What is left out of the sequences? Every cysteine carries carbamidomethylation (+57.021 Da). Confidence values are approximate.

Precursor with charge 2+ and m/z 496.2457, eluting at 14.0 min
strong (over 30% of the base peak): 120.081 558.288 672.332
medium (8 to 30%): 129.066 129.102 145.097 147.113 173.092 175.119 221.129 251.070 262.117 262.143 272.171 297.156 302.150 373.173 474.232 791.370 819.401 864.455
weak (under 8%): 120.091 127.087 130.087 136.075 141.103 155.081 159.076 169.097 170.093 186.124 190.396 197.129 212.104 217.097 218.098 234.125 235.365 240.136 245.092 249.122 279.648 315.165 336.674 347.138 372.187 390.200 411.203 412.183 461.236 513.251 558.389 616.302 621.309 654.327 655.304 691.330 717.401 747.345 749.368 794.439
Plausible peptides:
* ATFNPAQDK (prob. 99%)
Modified residues: none | Chemical formula: C43H66N12O15 | Error: -0.2 ppm | Source protein: Podocalyxin (PODXL, O00592) | Location: 386-394 | Neutral mass: 990.477 Da | Order taken from the database: A1-T2
Matched peaks: y1 +K at 147.113 | y2 +D at 262.143 | y3 +Q at 390.200 | y4 +A at 461.236 | y5 +P at 558.288 | y5++ at 279.648 | y6 +N at 672.332 | y7 +F at 819.401 | b2 +AT at 173.092 | y1-H2O at 129.102 | y1-NH3 at 130.087 | y3-H2O at 372.187 | y3-NH3 at 373.173 | y6-H2O at 654.327 | y6-NH3 at 655.304 | b2-H2O at 155.081 | b3-H2O at 302.150 | b5-H2O at 513.251 | a2 at 145.097 | internal-PA-CO at 141.103 | internal-PA at 169.097 | internal-NP at 212.104 | internal-TF-CO at 221.129 | internal-FN-CO at 234.125 | internal-TF at 249.122 | internal-FN at 262.117 | internal-PAQ at 297.156 | internal-NPAQ at 411.203 | internal-PAQD at 412.183 | imm F at 120.081

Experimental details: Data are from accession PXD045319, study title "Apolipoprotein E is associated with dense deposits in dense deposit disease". Taxon: Homo sapiens. Recorded for this sample: material: laser-microdissected glomeruli (FFPE kidney biopsy). Enzyme used for proteolysis: trypsin.